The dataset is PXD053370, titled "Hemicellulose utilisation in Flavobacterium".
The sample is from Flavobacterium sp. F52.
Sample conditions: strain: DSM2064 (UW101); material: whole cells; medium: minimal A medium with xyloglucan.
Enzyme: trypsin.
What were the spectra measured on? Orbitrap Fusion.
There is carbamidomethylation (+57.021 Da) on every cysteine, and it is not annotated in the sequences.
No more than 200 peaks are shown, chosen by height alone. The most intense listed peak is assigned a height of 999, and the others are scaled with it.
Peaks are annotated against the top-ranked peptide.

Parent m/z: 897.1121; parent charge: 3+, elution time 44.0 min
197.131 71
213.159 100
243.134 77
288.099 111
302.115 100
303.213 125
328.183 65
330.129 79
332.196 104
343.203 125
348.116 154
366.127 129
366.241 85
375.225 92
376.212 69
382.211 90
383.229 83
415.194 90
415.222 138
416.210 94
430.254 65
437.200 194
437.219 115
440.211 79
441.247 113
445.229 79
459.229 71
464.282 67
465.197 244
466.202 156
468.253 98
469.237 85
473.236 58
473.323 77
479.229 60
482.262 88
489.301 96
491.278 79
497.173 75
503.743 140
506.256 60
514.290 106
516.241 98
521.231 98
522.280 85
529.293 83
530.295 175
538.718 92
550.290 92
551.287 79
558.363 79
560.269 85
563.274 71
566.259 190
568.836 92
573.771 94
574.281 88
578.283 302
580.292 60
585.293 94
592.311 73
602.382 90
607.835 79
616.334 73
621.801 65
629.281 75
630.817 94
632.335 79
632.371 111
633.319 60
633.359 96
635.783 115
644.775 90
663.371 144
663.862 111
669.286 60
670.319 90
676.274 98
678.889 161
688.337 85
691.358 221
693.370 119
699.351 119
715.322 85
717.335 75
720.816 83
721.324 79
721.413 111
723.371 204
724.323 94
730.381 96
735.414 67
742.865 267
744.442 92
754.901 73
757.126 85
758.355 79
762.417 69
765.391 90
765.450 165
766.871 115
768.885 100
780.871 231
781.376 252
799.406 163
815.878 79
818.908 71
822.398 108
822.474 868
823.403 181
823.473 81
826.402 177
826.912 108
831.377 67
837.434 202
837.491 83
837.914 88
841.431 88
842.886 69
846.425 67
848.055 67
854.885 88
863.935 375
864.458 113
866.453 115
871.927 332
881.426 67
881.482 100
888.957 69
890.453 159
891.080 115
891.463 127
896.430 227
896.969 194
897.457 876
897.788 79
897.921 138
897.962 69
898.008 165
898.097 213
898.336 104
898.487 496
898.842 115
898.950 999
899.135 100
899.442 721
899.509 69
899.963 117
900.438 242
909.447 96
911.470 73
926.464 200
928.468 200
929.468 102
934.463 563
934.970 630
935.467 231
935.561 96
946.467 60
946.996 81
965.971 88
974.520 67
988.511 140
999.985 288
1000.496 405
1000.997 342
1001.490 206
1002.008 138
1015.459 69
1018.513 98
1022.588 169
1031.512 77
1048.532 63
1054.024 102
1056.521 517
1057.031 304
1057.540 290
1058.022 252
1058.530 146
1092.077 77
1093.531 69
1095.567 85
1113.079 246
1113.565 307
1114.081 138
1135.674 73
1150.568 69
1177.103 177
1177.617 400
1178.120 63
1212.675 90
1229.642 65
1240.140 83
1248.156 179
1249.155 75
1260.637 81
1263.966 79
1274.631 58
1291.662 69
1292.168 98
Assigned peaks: 898.950 y17^2, 934.970 y18^2 M+1, 934.463 y18^2, 1056.521 y20^2, 1057.031 y20^2 M+1, 578.283 b5, 1057.540 y20^2 M+2, 999.985 y19^2, 1113.079 y21^2, 465.197 b4, 935.467 y18^2 M+2, 691.358 b6, 437.200 a4, 890.453 y17-NH3^2, 466.202 b4 M+1, 348.116 b3-H2O, 663.371 a6, 366.127 b3, 303.213 y2, 822.398 b7, 560.269 b5-H2O, 473.323 y4, 1093.531 b10, 735.414 y6, 328.183 DVL internal, 633.319 y11-NH3^2, 946.467 b9-H2O
Best hit: YSDVLLMAAELGSGNAQAYFDAVRK (0.90)
PTMs: none
Molecular formula: C119H185N31O38S
Calculated mass: 2688.3218 Da
Error: -2.7 ppm
Share of listed intensity explained: 23%
Backbone bonds with an ion: 10 of 24
Order not fixed by the main ion series: Y1-D3, A9-E10, L11-Y19, F20-D21, A22-V23, R24-K25